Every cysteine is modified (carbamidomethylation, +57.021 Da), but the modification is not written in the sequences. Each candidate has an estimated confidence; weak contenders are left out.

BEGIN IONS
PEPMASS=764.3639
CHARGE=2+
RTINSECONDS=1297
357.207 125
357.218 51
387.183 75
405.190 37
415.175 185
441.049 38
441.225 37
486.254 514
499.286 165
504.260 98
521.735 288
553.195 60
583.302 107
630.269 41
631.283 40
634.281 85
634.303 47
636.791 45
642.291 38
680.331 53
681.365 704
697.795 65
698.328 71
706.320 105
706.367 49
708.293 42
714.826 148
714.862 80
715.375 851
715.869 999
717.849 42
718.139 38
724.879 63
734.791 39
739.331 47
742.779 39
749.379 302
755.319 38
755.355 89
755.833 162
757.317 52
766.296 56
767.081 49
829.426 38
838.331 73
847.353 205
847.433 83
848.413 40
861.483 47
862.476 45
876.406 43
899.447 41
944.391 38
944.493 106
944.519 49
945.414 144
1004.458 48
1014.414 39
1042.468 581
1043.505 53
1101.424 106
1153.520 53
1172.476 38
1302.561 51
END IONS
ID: VKEEPPS[+79.9663]PPQSPR - 90%
Precursor error: +0.1 ppm
Matched intensity: 55%
Bond coverage: 4 of 12
Protein: Heat shock factor protein 1 (HSF1, Q00613)
Precursor neutral mass: 1526.713 Da
Order not shown by the fragments: K2-E4, P6-S7, P8-R13
Annotation:
715.375 → precursor-98^2+
681.365 → y6
1042.468 → y9
486.254 → b4
749.379 → b7-98
521.735 → y9^2+
847.353 → b7
415.175 → b7-18^2+
714.826 → y12^2+
945.414 → y8
583.302 → b5
944.493 → y9-98
706.320 → y12-17^2+
755.355 → precursor-18^2+
847.433 → y8-98
387.183 → internal-KEE

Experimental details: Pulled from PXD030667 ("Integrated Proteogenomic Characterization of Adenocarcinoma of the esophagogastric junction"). Origin (species): Homo sapiens. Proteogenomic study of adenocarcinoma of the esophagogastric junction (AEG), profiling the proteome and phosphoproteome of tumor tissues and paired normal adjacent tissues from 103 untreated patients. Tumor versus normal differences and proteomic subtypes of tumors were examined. Peptides were generated by digestion with trypsin. Data acquired on autoflex.